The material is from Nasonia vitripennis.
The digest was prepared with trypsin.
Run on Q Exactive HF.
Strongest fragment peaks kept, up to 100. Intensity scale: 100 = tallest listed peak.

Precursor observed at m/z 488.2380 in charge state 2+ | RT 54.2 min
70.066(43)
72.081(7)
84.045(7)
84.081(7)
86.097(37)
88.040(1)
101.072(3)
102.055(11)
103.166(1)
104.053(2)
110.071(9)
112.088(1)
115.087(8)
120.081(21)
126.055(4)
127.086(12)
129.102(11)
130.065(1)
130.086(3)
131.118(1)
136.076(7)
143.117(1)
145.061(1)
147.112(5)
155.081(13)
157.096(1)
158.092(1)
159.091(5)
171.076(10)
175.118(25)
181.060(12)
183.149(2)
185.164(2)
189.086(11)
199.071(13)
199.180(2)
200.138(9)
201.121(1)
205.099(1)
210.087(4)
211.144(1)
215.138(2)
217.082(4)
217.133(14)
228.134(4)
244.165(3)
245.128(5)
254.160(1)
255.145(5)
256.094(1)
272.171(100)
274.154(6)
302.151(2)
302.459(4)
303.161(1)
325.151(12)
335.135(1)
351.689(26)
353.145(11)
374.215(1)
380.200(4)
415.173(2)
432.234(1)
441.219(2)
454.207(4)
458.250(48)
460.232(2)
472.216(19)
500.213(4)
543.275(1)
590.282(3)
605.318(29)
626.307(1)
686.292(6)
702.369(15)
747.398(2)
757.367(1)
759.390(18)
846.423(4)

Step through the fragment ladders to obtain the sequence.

The precursor sits at m/z 488.2380 with charge 2+, so the neutral mass is 974.461 Da.

y series (read from the C-terminus; start 19.018, water plus a proton):
y1 175.118: +156.100 = R
y2 272.171: +97.053 = P
y3 458.250: +186.079 = W
y4 605.318: +147.068 = F
y5 702.369: +97.051 = P
y6 759.390: +57.021 = G
y7 846.423: +87.033 = S
End of the y ladder to MH+: 129.05 = E

ESGPFWPR matches; calculated mass 974.461 Da.

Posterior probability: 99%
Assigned peaks:
70.066: immonium P
84.045: immonium E-H2O
102.055: a1
112.088: immonium R-NH3
120.081: immonium F
127.086: internal GP-CO
145.061: internal SG
155.081: internal GP
158.092: y1-NH3
159.091: immonium W
175.118: y1
189.086: a2
199.071: b2-H2O
217.082: b2
217.133: internal PF-CO
245.128: internal PF
254.160: y2-H2O
255.145: y2-NH3
256.094: b3-H2O
272.171: y2
302.151: internal GPF
303.161: y4 2+
351.689: y5 2+
353.145: b4-H2O
380.200: y6 2+
441.219: y3-NH3
458.250: y3
500.213: b5-H2O
605.318: y4
686.292: b6-H2O
702.369: y5
759.390: y6
846.423: y7